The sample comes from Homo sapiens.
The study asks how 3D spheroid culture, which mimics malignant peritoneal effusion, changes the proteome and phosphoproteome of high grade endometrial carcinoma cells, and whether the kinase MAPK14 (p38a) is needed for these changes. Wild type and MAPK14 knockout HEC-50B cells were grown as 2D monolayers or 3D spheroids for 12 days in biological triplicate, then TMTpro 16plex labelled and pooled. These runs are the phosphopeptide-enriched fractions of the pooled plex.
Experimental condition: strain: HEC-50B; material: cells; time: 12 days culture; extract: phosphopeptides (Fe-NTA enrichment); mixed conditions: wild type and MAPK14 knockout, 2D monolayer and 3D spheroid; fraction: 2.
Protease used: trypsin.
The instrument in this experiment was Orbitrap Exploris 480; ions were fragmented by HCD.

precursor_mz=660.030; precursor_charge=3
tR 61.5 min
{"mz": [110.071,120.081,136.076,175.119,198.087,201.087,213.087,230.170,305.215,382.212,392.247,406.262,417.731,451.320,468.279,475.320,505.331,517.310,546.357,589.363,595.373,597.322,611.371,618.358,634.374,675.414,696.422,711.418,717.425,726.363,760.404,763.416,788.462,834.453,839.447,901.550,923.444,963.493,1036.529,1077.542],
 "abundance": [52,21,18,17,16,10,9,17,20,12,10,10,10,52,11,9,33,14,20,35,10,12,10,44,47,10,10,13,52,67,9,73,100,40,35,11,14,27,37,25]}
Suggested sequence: (tmtpro)-TVEEAENIAVTSGVVR
ID confidence: 0.99
Modifications: a TMTpro tag on the N-terminus | Bonds covered: 12 of 15 | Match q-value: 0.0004 | From protein: Gamma-synuclein (SNCG, O76070) | Precursor neutral mass: 1977.068 Da | Order not shown by the fragments: S12-V15
Fragment annotation: 175.119 [y(1)+] | 201.087 [internal-EA] | 305.215 [tag ion] | 406.262 [b(1)+] | 505.331 [b(2)+] | 517.310 [y(5)+] | 618.358 [y(6)+] | 634.374 [b(3)+] | 717.425 [y(7)+] | 763.416 [b(4)+] | 788.462 [y(8)+] | 834.453 [b(5)+] | 901.550 [y(9)+] | 963.493 [b(6)+] | 1077.542 [b(7)+]